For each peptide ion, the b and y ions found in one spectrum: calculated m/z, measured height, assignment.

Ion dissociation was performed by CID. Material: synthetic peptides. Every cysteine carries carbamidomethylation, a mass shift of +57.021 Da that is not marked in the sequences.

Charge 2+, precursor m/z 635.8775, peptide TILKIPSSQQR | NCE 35
215.139	4	b2
285.205	1	b5^2+
303.154	1	y5^2+
303.178	1	y2
328.223	4	b3
351.680	1	y6^2+
377.247	1	b7^2+
408.222	1	y7^2+
420.763	1	b8^2+
431.236	1	y3
456.318	11	b4
472.270	5	y8^2+
518.268	1	y4
528.812	14	y9^2+
548.822	1	b10^2+
569.402	44	b5
585.354	1	y10^2+
605.300	2	y5
666.455	2	b6
702.353	100	y6
753.487	1	b7
815.437	28	y7
840.519	1	b8
943.532	7	y8
968.578	1	b9
1056.616	3	y9
1096.636	1	b10

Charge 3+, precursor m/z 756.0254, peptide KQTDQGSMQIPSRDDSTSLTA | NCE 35
237.121	1	b4^2+
257.161	1	b2
301.151	1	b5^2+
304.187	2	y3
358.208	1	b3
373.177	3	b7^2+
391.219	1	y4
473.235	4	b4
483.230	1	y9^2+
492.266	2	y5
502.727	4	b9^2+
526.746	1	y10^2+
559.269	9	b10^2+
575.273	8	y11^2+
579.298	2	y6
601.294	1	b5
607.795	4	b11^2+
631.815	3	y12^2+
651.311	4	b12^2+
658.315	3	b6
694.325	7	y7
729.362	5	b13^2+
745.348	3	b7
761.364	1	y14^2+
786.875	1	b14^2+
809.352	1	y8
833.391	1	y16^2+
844.389	5	b15^2+
887.905	3	b16^2+
938.429	14	b17^2+
954.934	1	y18^2+
965.453	1	y9
981.945	28	b18^2+
1004.447	5	b9
1005.458	2	y19^2+
1038.487	100	b19^2+
1052.485	4	y10
1069.487	2	y20^2+
1089.011	5	b20^2+
1117.531	6	b10
1149.538	10	y11
1262.622	1	y12

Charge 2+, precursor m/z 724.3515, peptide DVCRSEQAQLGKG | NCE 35
204.134	1	y2
215.103	1	b2
261.156	16	y3
374.158	19	b6^2+
374.240	19	y4
375.133	3	b3
438.187	4	b7^2+
473.706	10	b8^2+
502.298	9	y5
531.234	7	b4
537.735	6	b9^2+
573.336	14	y6
594.277	9	b10^2+
617.304	7	y11^2+
618.266	4	b5
622.788	2	b11^2+
666.838	71	y12^2+
686.836	3	b12^2+
701.394	14	y7
747.309	27	b6
830.437	3	y8
875.368	40	b7
917.469	7	y9
946.405	37	b8
1073.570	4	y10
1074.463	91	b9
1187.547	100	b10
1233.600	2	y11
1244.569	67	b11

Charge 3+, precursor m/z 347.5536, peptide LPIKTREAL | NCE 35
132.102	1	y1
203.139	1	y2
211.144	2	b2
226.665	1	b4^2+
277.189	1	b5^2+
295.169	1	y5^2+
324.228	1	b3
332.182	5	y3
359.216	1	y6^2+
415.758	15	y7^2+
419.761	1	b7^2+
452.323	1	b4
455.279	7	b8^2+
464.285	100	y8^2+
488.283	1	y4
589.330	1	y5
709.472	1	b6
717.425	1	y6

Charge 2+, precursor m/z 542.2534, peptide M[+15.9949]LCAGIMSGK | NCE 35
204.134	6	y2
261.127	23	b2
268.149	12	y5^2+
291.166	18	y3
412.194	14	y8^2+
421.157	27	b3
422.207	26	y4
468.736	16	y9^2+
492.194	21	b4
549.216	7	b5
592.312	33	y6
662.300	13	b6
663.349	38	y7
793.341	10	b7
823.380	100	y8
880.373	52	b8
936.464	33	y9
937.394	14	b9

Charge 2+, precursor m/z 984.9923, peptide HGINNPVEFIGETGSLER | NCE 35
304.162	1	y2
308.172	7	b3
417.246	4	y3
422.215	13	b4
481.251	2	y9^2+
504.278	7	y4
536.258	31	b5
561.291	11	b10^2+
561.299	11	y5
619.307	3	y11^2+
633.310	2	b6
654.323	1	b12^2+
662.347	42	y6
717.367	3	y13^2+
732.379	12	b7
733.357	4	b14^2+
774.389	3	y14^2+
776.873	1	b15^2+
791.389	13	y7
831.410	5	y15^2+
833.415	4	b16^2+
848.411	100	y8
861.421	27	b8
916.463	11	y17^2+
961.495	30	y9
1008.490	21	b9
1108.563	65	y10
1121.574	45	b10
1178.595	9	b11
1237.606	39	y11
1307.638	31	b12
1336.674	12	y12
1408.686	4	b13
1433.727	94	y13
1547.770	22	y14
1552.739	4	b15
1661.813	24	y15
1774.897	17	y16
1794.866	10	b17
1831.918	6	y17